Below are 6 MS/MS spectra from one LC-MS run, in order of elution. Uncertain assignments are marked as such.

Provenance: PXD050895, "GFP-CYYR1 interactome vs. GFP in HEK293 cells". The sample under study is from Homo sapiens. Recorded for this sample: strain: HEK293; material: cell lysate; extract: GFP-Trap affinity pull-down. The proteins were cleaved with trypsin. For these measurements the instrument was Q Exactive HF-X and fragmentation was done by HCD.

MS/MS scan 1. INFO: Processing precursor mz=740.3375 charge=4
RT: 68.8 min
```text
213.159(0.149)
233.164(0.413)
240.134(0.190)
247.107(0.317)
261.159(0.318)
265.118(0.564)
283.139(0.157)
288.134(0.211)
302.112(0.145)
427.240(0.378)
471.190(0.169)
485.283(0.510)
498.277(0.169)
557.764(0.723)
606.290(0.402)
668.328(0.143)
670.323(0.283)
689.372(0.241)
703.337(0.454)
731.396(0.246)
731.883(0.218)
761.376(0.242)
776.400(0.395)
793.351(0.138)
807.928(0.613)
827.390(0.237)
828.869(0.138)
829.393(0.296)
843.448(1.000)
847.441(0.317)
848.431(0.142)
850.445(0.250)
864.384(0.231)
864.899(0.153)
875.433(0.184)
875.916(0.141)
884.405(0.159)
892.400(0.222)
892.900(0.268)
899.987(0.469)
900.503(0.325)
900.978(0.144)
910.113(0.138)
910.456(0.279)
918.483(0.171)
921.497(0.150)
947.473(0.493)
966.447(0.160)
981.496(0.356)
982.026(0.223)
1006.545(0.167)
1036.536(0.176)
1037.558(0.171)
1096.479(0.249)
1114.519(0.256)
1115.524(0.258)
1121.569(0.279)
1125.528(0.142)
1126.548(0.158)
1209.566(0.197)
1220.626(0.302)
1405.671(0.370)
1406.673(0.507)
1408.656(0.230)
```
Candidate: EYWDYESHVVEWGNQDDYQLVRK
Certainty: fairly confident
Theoretical neutral mass: 2957.3257 Da; Error: -1.6 ppm
Marked peaks:
```text
213.159(0.149) = n/a
233.164(0.413) = n/a
240.134(0.190) = n/a
247.107(0.317) = n/a
261.159(0.318) = n/a
265.118(0.564) = a2
283.139(0.157) = n/a
288.134(0.211) = n/a
302.112(0.145) = n/a
427.240(0.378) = n/a
471.190(0.169) = n/a
485.283(0.510) = n/a
498.277(0.169) = n/a
557.764(0.723) = n/a
606.290(0.402) = n/a
668.328(0.143) = y11++
670.323(0.283) = n/a
689.372(0.241) = n/a
703.337(0.454) = n/a
731.396(0.246) = n/a
731.883(0.218) = n/a
761.376(0.242) = y12++
776.400(0.395) = n/a
793.351(0.138) = n/a
807.928(0.613) = n/a
827.390(0.237) = y20+++
828.869(0.138) = n/a
829.393(0.296) = n/a
843.448(1.000) = n/a
847.441(0.317) = n/a
848.431(0.142) = n/a
850.445(0.250) = n/a
864.384(0.231) = n/a
864.899(0.153) = n/a
875.433(0.184) = y14++
875.916(0.141) = n/a
884.405(0.159) = n/a
892.400(0.222) = n/a
892.900(0.268) = n/a
899.987(0.469) = n/a
900.503(0.325) = n/a
900.978(0.144) = n/a
910.113(0.138) = n/a
910.456(0.279) = n/a
918.483(0.171) = n/a
921.497(0.150) = y7
947.473(0.493) = n/a
966.447(0.160) = n/a
981.496(0.356) = n/a
982.026(0.223) = n/a
1006.545(0.167) = n/a
1036.536(0.176) = y8
1037.558(0.171) = n/a
1096.479(0.249) = n/a
1114.519(0.256) = n/a
1115.524(0.258) = n/a
1121.569(0.279) = n/a
1125.528(0.142) = n/a
1126.548(0.158) = n/a
1209.566(0.197) = n/a
1220.626(0.302) = n/a
1405.671(0.370) = n/a
1406.673(0.507) = n/a
1408.656(0.230) = n/a
```

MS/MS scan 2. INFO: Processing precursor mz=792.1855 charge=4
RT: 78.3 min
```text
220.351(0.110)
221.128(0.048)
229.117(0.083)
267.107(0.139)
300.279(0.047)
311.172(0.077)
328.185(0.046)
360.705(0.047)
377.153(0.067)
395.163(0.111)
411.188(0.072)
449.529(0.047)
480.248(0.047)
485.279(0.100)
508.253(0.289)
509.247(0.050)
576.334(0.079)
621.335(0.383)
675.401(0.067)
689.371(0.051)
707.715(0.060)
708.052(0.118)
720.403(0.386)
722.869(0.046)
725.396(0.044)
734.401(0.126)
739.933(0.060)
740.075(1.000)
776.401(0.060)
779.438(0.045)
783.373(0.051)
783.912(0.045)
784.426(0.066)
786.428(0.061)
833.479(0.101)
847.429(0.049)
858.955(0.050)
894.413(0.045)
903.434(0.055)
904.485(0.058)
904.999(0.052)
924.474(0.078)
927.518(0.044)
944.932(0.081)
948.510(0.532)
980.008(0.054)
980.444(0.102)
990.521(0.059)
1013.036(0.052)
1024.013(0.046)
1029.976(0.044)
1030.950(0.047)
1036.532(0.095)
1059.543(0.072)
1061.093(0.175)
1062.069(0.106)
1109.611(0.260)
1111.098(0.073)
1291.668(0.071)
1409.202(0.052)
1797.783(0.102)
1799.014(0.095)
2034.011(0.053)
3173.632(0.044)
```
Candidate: HEQILVLDPPTDLKFKGPFTDVVTTNLK
Certainty: fairly confident
Theoretical neutral mass: 3164.7122 Da; Error: +0.2 ppm
Marked peaks:
```text
220.351(0.110) = n/a
221.128(0.048) = n/a
229.117(0.083) = LD internal
267.107(0.139) = b2
300.279(0.047) = n/a
311.172(0.077) = b5++
328.185(0.046) = VLD internal
360.705(0.047) = b6++
377.153(0.067) = b3-H2O
395.163(0.111) = b3
411.188(0.072) = DPPT internal
449.529(0.047) = n/a
480.248(0.047) = n/a
485.279(0.100) = n/a
508.253(0.289) = b4
509.247(0.050) = n/a
576.334(0.079) = y5
621.335(0.383) = b5
675.401(0.067) = y6
689.371(0.051) = n/a
707.715(0.060) = y19+++
708.052(0.118) = y19+++ 13C
720.403(0.386) = b6
722.869(0.046) = n/a
725.396(0.044) = n/a
734.401(0.126) = n/a
739.933(0.060) = n/a
740.075(1.000) = y20+++
776.401(0.060) = n/a
779.438(0.045) = n/a
783.373(0.051) = n/a
783.912(0.045) = n/a
784.426(0.066) = n/a
786.428(0.061) = n/a
833.479(0.101) = b7
847.429(0.049) = n/a
858.955(0.050) = n/a
894.413(0.045) = n/a
903.434(0.055) = n/a
904.485(0.058) = n/a
904.999(0.052) = n/a
924.474(0.078) = n/a
927.518(0.044) = n/a
944.932(0.081) = n/a
948.510(0.532) = b8
980.008(0.054) = n/a
980.444(0.102) = n/a
990.521(0.059) = n/a
1013.036(0.052) = n/a
1024.013(0.046) = n/a
1029.976(0.044) = n/a
1030.950(0.047) = n/a
1036.532(0.095) = n/a
1059.543(0.072) = n/a
1061.093(0.175) = y19++
1062.069(0.106) = n/a
1109.611(0.260) = y20++
1111.098(0.073) = n/a
1291.668(0.071) = y12
1409.202(0.052) = n/a
1797.783(0.102) = n/a
1799.014(0.095) = n/a
2034.011(0.053) = n/a
3173.632(0.044) = n/a
```

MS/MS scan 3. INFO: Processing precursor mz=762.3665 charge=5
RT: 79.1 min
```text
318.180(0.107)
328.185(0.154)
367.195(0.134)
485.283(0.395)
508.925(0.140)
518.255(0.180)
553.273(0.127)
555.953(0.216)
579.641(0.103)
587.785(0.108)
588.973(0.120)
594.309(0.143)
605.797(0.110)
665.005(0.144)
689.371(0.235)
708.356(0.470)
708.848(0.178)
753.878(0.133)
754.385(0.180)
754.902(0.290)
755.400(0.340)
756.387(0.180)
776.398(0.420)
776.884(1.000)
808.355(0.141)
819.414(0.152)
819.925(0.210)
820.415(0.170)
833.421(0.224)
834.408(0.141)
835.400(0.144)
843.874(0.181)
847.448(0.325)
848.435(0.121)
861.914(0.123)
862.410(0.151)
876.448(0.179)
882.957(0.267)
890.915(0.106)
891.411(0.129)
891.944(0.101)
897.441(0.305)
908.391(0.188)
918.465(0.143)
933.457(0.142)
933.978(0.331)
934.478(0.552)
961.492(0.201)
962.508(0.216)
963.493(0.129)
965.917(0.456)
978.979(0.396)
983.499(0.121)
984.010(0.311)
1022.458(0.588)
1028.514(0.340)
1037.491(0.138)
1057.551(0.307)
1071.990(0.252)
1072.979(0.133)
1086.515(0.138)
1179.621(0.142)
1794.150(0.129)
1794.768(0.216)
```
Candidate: TFLRENFEHIQHIVIDEAQNFRTEDGDWYGK
Certainty: fairly confident
Theoretical neutral mass: 3806.8077 Da; Error: -3.0 ppm
Marked peaks:
```text
318.180(0.107) = n/a
328.185(0.154) = VID internal
367.195(0.134) = y3
485.283(0.395) = n/a
508.925(0.140) = n/a
518.255(0.180) = b12+++
553.273(0.127) = y4
555.953(0.216) = b13+++
579.641(0.103) = n/a
587.785(0.108) = b9++
588.973(0.120) = b14+++
594.309(0.143) = n/a
605.797(0.110) = n/a
665.005(0.144) = b16+++
689.371(0.235) = n/a
708.356(0.470) = b11++
708.848(0.178) = n/a
753.878(0.133) = n/a
754.385(0.180) = n/a
754.902(0.290) = n/a
755.400(0.340) = n/a
756.387(0.180) = n/a
776.398(0.420) = n/a
776.884(1.000) = b12++
808.355(0.141) = y13++
819.414(0.152) = n/a
819.925(0.210) = n/a
820.415(0.170) = n/a
833.421(0.224) = b13++
834.408(0.141) = n/a
835.400(0.144) = n/a
843.874(0.181) = y14++
847.448(0.325) = n/a
848.435(0.121) = n/a
861.914(0.123) = n/a
862.410(0.151) = n/a
876.448(0.179) = n/a
882.957(0.267) = b14++
890.915(0.106) = n/a
891.411(0.129) = n/a
891.944(0.101) = n/a
897.441(0.305) = n/a
908.391(0.188) = y15++
918.465(0.143) = n/a
933.457(0.142) = n/a
933.978(0.331) = n/a
934.478(0.552) = n/a
961.492(0.201) = n/a
962.508(0.216) = n/a
963.493(0.129) = n/a
965.917(0.456) = y16++
978.979(0.396) = n/a
983.499(0.121) = n/a
984.010(0.311) = n/a
1022.458(0.588) = y17++
1028.514(0.340) = b25+++
1037.491(0.138) = b8
1057.551(0.307) = n/a
1071.990(0.252) = y18++
1072.979(0.133) = n/a
1086.515(0.138) = n/a
1179.621(0.142) = n/a
1794.150(0.129) = n/a
1794.768(0.216) = n/a
```

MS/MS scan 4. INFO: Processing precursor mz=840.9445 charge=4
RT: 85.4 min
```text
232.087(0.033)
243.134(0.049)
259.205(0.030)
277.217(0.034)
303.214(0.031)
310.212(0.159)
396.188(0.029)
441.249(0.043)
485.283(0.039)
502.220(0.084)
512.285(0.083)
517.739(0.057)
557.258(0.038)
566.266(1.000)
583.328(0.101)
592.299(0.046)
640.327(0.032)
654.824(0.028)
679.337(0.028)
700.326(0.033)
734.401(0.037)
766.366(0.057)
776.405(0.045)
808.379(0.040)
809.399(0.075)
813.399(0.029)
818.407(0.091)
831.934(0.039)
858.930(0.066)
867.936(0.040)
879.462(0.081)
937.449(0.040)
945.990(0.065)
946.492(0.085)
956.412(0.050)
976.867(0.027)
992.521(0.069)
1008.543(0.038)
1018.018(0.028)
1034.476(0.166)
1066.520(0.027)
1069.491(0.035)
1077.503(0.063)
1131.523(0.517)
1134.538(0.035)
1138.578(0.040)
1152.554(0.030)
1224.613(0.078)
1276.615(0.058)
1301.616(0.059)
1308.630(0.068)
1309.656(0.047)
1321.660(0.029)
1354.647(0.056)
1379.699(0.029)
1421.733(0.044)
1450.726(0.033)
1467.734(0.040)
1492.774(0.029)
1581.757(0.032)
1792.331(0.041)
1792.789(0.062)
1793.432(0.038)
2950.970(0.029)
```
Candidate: LLPLVMAAPLSMEHGTVTVVGIPPETDSSDRK
Certainty: tentative
Marked peaks:
```text
232.087(0.033) = n/a
243.134(0.049) = n/a
259.205(0.030) = n/a
277.217(0.034) = n/a
303.214(0.031) = y2
310.212(0.159) = PLV internal
396.188(0.029) = y7-NH3++
441.249(0.043) = PLVM internal
485.283(0.039) = n/a
502.220(0.084) = n/a
512.285(0.083) = PLVMA internal
517.739(0.057) = y9++
557.258(0.038) = y10-H2O++
566.266(1.000) = y10++
583.328(0.101) = PLVMAA internal
592.299(0.046) = y5
640.327(0.032) = n/a
654.824(0.028) = n/a
679.337(0.028) = n/a
700.326(0.033) = n/a
734.401(0.037) = n/a
766.366(0.057) = n/a
776.405(0.045) = n/a
808.379(0.040) = y7
809.399(0.075) = n/a
813.399(0.029) = n/a
818.407(0.091) = n/a
831.934(0.039) = n/a
858.930(0.066) = n/a
867.936(0.040) = n/a
879.462(0.081) = n/a
937.449(0.040) = n/a
945.990(0.065) = n/a
946.492(0.085) = n/a
956.412(0.050) = n/a
976.867(0.027) = n/a
992.521(0.069) = n/a
1008.543(0.038) = n/a
1018.018(0.028) = n/a
1034.476(0.166) = y9
1066.520(0.027) = n/a
1069.491(0.035) = n/a
1077.503(0.063) = n/a
1131.523(0.517) = y10
1134.538(0.035) = n/a
1138.578(0.040) = n/a
1152.554(0.030) = n/a
1224.613(0.078) = n/a
1276.615(0.058) = y24++
1301.616(0.059) = y12
1308.630(0.068) = n/a
1309.656(0.047) = n/a
1321.660(0.029) = n/a
1354.647(0.056) = n/a
1379.699(0.029) = n/a
1421.733(0.044) = n/a
1450.726(0.033) = n/a
1467.734(0.040) = n/a
1492.774(0.029) = n/a
1581.757(0.032) = n/a
1792.331(0.041) = n/a
1792.789(0.062) = n/a
1793.432(0.038) = n/a
2950.970(0.029) = n/a
```

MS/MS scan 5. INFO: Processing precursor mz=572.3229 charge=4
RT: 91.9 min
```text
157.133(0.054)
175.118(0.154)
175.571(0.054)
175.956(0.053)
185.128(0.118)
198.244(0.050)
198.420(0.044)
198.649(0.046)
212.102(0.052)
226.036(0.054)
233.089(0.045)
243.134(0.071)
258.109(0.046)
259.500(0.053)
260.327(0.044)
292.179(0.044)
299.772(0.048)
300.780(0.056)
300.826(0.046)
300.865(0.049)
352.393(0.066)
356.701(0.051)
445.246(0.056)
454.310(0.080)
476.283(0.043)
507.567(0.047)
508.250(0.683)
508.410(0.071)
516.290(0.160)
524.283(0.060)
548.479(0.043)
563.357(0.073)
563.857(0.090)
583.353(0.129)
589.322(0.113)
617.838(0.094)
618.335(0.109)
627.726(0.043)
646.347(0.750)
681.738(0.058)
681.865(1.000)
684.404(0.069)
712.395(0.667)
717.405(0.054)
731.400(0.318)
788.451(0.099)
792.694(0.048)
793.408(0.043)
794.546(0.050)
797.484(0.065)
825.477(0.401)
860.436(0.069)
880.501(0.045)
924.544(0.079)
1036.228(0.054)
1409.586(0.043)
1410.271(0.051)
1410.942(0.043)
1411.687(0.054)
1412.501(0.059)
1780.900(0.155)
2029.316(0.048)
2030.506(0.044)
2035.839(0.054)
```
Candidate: RLALEELVAGGPEAFAAFLRR
Certainty: confident
Theoretical neutral mass: 2285.2644 Da; Error: -0.8 ppm
Marked peaks:
```text
157.133(0.054) = LA-CO internal
175.118(0.154) = y1
175.571(0.054) = n/a
175.956(0.053) = n/a
185.128(0.118) = LA internal
198.244(0.050) = n/a
198.420(0.044) = n/a
198.649(0.046) = n/a
212.102(0.052) = GGP internal
226.036(0.054) = n/a
233.089(0.045) = n/a
243.134(0.071) = LE internal
258.109(0.046) = n/a
259.500(0.053) = n/a
260.327(0.044) = n/a
292.179(0.044) = b5++
299.772(0.048) = n/a
300.780(0.056) = n/a
300.826(0.046) = n/a
300.865(0.049) = n/a
352.393(0.066) = n/a
356.701(0.051) = b6++
445.246(0.056) = n/a
454.310(0.080) = b4
476.283(0.043) = y8++
507.567(0.047) = n/a
508.250(0.683) = n/a
508.410(0.071) = n/a
516.290(0.160) = n/a
524.283(0.060) = n/a
548.479(0.043) = n/a
563.357(0.073) = n/a
563.857(0.090) = n/a
583.353(0.129) = b5
589.322(0.113) = y10++
617.838(0.094) = y11++
618.335(0.109) = y11++ 13C
627.726(0.043) = n/a
646.347(0.750) = y12++
681.738(0.058) = n/a
681.865(1.000) = y13++
684.404(0.069) = a6
712.395(0.667) = b6
717.405(0.054) = n/a
731.400(0.318) = y14++
788.451(0.099) = n/a
792.694(0.048) = n/a
793.408(0.043) = n/a
794.546(0.050) = n/a
797.484(0.065) = a7
825.477(0.401) = b7
860.436(0.069) = n/a
880.501(0.045) = y7
924.544(0.079) = b8
1036.228(0.054) = n/a
1409.586(0.043) = n/a
1410.271(0.051) = n/a
1410.942(0.043) = n/a
1411.687(0.054) = n/a
1412.501(0.059) = n/a
1780.900(0.155) = n/a
2029.316(0.048) = n/a
2030.506(0.044) = n/a
2035.839(0.054) = n/a
```

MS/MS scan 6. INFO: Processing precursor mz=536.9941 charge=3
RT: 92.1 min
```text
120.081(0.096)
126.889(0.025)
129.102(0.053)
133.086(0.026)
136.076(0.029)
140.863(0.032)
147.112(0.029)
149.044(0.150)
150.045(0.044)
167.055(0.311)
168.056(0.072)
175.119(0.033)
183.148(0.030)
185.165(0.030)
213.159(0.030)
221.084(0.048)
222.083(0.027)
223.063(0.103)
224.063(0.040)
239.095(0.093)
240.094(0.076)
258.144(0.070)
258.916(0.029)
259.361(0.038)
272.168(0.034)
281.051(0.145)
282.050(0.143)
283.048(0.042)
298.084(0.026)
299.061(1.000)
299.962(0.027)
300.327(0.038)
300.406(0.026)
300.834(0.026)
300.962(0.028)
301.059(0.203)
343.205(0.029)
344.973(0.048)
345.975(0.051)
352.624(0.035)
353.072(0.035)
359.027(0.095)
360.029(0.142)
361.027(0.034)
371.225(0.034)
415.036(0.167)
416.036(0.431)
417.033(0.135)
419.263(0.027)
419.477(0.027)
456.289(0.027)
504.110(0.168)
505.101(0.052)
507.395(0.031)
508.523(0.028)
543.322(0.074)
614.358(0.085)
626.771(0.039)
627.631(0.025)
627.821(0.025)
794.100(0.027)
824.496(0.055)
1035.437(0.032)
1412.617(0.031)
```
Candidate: SGLLVLTTPLASLAPR
Certainty: fairly confident
Theoretical neutral mass: 1607.9610 Da; Error: -0.4 ppm
Marked peaks:
```text
120.081(0.096) = n/a
126.889(0.025) = n/a
129.102(0.053) = n/a
133.086(0.026) = n/a
136.076(0.029) = n/a
140.863(0.032) = n/a
147.112(0.029) = n/a
149.044(0.150) = n/a
150.045(0.044) = n/a
167.055(0.311) = n/a
168.056(0.072) = n/a
175.119(0.033) = y1
183.148(0.030) = n/a
185.165(0.030) = n/a
213.159(0.030) = n/a
221.084(0.048) = n/a
222.083(0.027) = n/a
223.063(0.103) = n/a
224.063(0.040) = n/a
239.095(0.093) = n/a
240.094(0.076) = n/a
258.144(0.070) = b3
258.916(0.029) = n/a
259.361(0.038) = n/a
272.168(0.034) = y2
281.051(0.145) = n/a
282.050(0.143) = n/a
283.048(0.042) = n/a
298.084(0.026) = n/a
299.061(1.000) = n/a
299.962(0.027) = n/a
300.327(0.038) = n/a
300.406(0.026) = n/a
300.834(0.026) = n/a
300.962(0.028) = n/a
301.059(0.203) = n/a
343.205(0.029) = y3
344.973(0.048) = n/a
345.975(0.051) = n/a
352.624(0.035) = n/a
353.072(0.035) = n/a
359.027(0.095) = n/a
360.029(0.142) = n/a
361.027(0.034) = n/a
371.225(0.034) = b4
415.036(0.167) = n/a
416.036(0.431) = n/a
417.033(0.135) = n/a
419.263(0.027) = n/a
419.477(0.027) = n/a
456.289(0.027) = y4
504.110(0.168) = n/a
505.101(0.052) = n/a
507.395(0.031) = n/a
508.523(0.028) = n/a
543.322(0.074) = y5
614.358(0.085) = y6
626.771(0.039) = n/a
627.631(0.025) = n/a
627.821(0.025) = n/a
794.100(0.027) = n/a
824.496(0.055) = y8
1035.437(0.032) = n/a
1412.617(0.031) = n/a
```